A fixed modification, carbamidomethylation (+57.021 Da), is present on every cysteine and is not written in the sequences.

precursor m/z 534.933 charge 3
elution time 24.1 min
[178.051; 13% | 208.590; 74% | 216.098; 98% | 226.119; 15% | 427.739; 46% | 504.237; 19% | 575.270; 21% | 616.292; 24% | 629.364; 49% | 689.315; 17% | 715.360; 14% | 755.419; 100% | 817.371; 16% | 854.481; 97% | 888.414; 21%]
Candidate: KEAGETVAGANAEAER (0.90)
Modifications: none | Elemental formula: C64H107N21O27 | Calculated mass: 1601.7645 Da | Share of listed intensity explained: 21% | Bond coverage: 6 of 15 | Taxon: Amycolatopsis mediterranei | Measured neutral mass: 1601.777 Da | Order taken from the database: K1-T6, G9-A10, E13-R16
Fragment annotation: 504.237 -> y4, 575.270 -> y5, 616.292 -> b6, 689.315 -> y6, 715.360 -> b7, 817.371 -> y8, 888.414 -> y9

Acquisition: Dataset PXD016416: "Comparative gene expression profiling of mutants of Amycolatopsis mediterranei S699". The sample was sourced from Amycolatopsis mediterranei S699. Sample conditions: material: cells. The enzyme used for digestion was trypsin. The data come from Q Exactive.